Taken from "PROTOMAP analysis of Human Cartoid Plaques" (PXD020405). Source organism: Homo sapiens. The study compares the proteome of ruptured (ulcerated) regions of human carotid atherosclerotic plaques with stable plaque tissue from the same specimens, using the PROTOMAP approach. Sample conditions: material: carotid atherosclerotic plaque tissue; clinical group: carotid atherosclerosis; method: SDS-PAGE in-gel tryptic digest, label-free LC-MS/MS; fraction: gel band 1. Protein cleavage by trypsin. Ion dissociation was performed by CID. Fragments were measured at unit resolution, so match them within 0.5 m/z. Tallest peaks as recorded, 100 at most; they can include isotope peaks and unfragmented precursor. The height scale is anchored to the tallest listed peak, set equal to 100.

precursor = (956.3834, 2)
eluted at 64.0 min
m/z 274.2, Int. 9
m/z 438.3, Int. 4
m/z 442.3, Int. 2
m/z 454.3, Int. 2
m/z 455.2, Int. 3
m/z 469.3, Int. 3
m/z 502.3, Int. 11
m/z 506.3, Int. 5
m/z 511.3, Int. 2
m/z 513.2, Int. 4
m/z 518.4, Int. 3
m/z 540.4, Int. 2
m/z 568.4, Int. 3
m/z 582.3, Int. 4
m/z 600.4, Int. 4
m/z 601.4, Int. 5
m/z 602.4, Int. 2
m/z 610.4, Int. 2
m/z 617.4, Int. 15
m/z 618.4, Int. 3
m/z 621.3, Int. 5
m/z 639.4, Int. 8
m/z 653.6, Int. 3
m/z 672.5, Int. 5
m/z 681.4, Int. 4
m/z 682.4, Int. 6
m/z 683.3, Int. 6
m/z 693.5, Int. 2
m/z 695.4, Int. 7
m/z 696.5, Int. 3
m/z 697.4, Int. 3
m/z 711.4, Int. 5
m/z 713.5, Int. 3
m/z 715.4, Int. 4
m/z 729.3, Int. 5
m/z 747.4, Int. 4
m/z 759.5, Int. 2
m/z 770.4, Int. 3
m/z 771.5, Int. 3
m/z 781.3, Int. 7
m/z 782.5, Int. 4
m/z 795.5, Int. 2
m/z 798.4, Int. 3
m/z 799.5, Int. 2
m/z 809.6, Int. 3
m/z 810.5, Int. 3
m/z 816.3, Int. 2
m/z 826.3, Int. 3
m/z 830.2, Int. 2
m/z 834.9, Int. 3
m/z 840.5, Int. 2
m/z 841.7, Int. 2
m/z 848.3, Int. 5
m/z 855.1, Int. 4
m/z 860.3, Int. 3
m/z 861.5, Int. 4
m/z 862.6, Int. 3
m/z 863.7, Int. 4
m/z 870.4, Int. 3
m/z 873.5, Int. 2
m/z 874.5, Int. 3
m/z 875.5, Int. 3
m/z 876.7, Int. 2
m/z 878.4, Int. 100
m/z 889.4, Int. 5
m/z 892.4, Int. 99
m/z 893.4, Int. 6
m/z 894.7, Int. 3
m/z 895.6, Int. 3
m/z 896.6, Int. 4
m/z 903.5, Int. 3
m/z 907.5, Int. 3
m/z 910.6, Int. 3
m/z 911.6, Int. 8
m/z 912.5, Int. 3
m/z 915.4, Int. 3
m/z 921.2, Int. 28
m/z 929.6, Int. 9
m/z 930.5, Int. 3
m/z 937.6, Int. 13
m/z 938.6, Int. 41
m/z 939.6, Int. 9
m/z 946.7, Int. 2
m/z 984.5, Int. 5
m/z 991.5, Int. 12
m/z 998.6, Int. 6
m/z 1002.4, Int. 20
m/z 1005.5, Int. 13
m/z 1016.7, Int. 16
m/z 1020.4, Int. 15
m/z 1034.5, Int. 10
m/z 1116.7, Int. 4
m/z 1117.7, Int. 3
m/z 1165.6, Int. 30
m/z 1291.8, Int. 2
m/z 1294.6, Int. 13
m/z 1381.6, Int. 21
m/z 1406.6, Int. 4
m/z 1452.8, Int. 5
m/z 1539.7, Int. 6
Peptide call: ATAESASEC[Propionamide]LPC[Carbamidomethyl]DC[Carbamidomethyl]NGR (90%)
Mods: propionamide on C9, carbamidomethylation on C12 and carbamidomethylation on C14; Theoretical neutral mass: 1910.7557 Da; Matched intensity: 35%; Observed mass: 1910.752 Da
Fragment assignments: 442.3 -> b5-H2O, 506.3 -> y4, 513.2 -> b6-H2O, 600.4 -> b7-H2O, 621.3 -> y5, 729.3 -> b8-H2O, 747.4 -> b8, 781.3 -> y6, 782.5 -> y6 isotope, 834.9 -> y14++, 870.4 -> y15++, 878.4 -> y7, 921.2 -> y16++, 991.5 -> y8, 1034.5 -> b10, 1165.6 -> y9, 1294.6 -> y10, 1381.6 -> y11, 1406.6 -> b13, 1539.7 -> y13